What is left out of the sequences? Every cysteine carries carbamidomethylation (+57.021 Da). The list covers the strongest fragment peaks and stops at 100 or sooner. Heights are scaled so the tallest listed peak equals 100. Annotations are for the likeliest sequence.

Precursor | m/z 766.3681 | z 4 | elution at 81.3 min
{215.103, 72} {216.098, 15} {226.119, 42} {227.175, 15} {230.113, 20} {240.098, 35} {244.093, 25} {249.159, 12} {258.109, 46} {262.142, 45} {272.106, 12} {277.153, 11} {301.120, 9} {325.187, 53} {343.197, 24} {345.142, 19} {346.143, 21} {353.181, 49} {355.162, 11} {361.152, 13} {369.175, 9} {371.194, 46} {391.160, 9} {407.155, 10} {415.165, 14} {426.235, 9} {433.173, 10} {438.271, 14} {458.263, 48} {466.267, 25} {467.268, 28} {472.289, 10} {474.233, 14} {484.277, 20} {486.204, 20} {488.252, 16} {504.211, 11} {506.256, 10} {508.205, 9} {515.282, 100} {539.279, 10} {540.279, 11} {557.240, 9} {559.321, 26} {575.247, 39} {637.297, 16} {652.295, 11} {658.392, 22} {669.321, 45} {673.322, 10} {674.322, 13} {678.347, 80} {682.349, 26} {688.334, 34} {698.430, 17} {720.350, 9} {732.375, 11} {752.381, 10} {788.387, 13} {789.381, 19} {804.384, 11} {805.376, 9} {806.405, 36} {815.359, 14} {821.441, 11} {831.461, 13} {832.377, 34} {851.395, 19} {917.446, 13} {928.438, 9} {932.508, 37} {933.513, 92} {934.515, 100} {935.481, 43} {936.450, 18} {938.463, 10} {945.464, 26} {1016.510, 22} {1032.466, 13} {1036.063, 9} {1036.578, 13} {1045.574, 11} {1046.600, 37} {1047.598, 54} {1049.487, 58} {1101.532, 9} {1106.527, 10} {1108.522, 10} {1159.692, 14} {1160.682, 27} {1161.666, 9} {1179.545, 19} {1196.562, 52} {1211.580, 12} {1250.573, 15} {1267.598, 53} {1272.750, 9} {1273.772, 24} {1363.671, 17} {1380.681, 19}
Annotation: b_2 = 215.103 | int SAA = 230.113 | y_2 = 262.142 | int PQV = 325.187 | y_3-H2O = 343.197 | int TNE = 345.142 | b_3 = 346.143 | int MSAA = 361.152 | int GPVD = 369.175 | int FNE = 391.160 | int NEY = 407.155 | b_4-H2O = 415.165 | int PQVT = 426.235 | b_4 = 433.173 | y_4 = 458.263 | b_5-H2O = 486.204 | int YPQV = 488.252 | b_5 = 504.211 | int TNEY = 508.205 | y_5 = 515.282 | int PQVTN = 540.279 | b_6-H2O = 557.240 | b_6 = 575.247 | int PQVTNE = 669.321 | y_6 = 678.347 | b_7 = 688.334 | y_7-H2O = 788.387 | y_7-NH3 = 789.381 | y_7 = 806.405 | b_8 = 851.395 | y_8-H2O = 917.446 | y_9-NH3 = 1032.466 | y_9 = 1049.487 | y_19^2 = 1106.527 | y_10-NH3 = 1179.545 | y_10 = 1196.562 | y_11-NH3 = 1250.573 | y_11 = 1267.598 | y_12-NH3 = 1363.671 | y_12 = 1380.681
Matches:
1) DVMSAALYPQVTNEYLAFNEQYGPVDK: 99%
Share of listed intensity explained: 46%
Bond coverage: 16 of 26
Species: Psylliodes chrysocephalus

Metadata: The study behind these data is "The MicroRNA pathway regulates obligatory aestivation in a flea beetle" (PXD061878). Organism of origin: Psylliodes chrysocephalus. Conditions of this sample: material: whole body, adult females (pool of 4). Protease for the digest: trypsin. The measurements used Q Exactive as the mass spectrometer and HCD for fragmentation.